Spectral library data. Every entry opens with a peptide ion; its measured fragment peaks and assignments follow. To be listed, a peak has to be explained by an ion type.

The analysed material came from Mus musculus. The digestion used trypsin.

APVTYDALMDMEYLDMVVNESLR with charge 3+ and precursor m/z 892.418
102.055 10 immonium E
104.053 29 immonium M
136.076 100 immonium Y
169.097 5 b2
175.119 19 y1
201.124 5 int. VT
219.079 8 int. MD-CO
229.118 5 int. LD
244.093 4 int. NE
247.075 16 int. MD
249.158 9 int. YL-CO
261.091 9 int. ME
265.120 3 int. TY
268.165 4 b3
277.155 6 int. YL
288.203 9 y2
346.141 3 int. DMV
360.158 4 int. LMD
369.212 4 b4
375.235 19 y3
376.117 8 int. DME
392.182 18 int. YLD
504.278 9 y4
532.278 4 b5
601.292 5 y5-NH3
618.320 46 y5
629.291 8 b6-H2O
647.311 12 b6
717.386 93 y6
803.426 3 a8
813.409 5 b8-H2O
816.456 48 y7
831.426 23 b8
947.495 34 y8
962.463 10 b9
1062.524 74 y9
1077.491 40 b10
1175.610 28 y10
1208.520 9 b11
1319.569 4 b12-H2O
1337.570 29 b12
1500.632 4 b13
Assignment confidence: near certain

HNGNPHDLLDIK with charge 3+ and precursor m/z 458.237
110.072 100 immonium H
129.102 57 y1-H2O
130.086 31 y1-NH3
147.113 57 y1
172.072 5 int. NG
201.124 10 int. DL-CO
229.118 11 int. DL
235.083 4 b2-NH3
235.118 12 int. PH
242.186 7 y2-H2O
252.109 14 b2
260.197 51 y2
329.145 9 b6^2
350.146 5 int. PHD
375.224 4 y3
378.145 7 b7-NH3^2
386.659 72 b7^2
423.173 19 b4
443.202 23 b8^2
499.741 5 b9^2
503.201 4 b5-NH3
520.227 9 b5
548.746 5 b10-NH3^2
557.257 31 b10^2
691.340 13 int. PHDLLD
716.413 9 y6
Assignment confidence: near certain